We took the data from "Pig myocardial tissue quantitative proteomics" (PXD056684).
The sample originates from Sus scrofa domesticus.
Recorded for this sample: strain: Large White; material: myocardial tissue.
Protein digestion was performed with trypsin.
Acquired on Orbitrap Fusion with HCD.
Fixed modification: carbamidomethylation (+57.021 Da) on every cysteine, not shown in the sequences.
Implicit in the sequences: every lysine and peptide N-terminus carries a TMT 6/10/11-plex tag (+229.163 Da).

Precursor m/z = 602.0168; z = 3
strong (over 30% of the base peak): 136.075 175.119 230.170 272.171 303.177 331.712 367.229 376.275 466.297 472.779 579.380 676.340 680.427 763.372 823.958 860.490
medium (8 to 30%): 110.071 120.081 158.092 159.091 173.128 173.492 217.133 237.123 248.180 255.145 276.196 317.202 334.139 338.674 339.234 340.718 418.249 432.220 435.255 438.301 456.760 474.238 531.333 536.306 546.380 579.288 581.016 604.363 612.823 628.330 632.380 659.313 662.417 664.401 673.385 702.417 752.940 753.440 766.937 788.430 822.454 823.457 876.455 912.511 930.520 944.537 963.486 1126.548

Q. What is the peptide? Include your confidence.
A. STITLDWKEPR - confident

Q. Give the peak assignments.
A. 175.12 y1, 272.17 y2, 472.78 y5++, 317.20 b1, 418.25 b2, 531.33 b3, 632.38 b4, 860.49 b6, 702.42 b8++, 766.94 b9++, 158.09 y1-NH3, 255.15 y2-NH3, 673.39 internal-WKE, 159.09 imm W, 230.17 whole tag
Another precursor seems to contribute: HVITYSLSPFEQR (3+), giving 303.18 y2, 432.22 y3, 466.30 b2, 579.29 y4, 579.38 b3, 676.34 y5, 680.43 b4, 763.37 y6, 876.46 y7, 930.52 b6, 963.49 y8, 1126.55 y9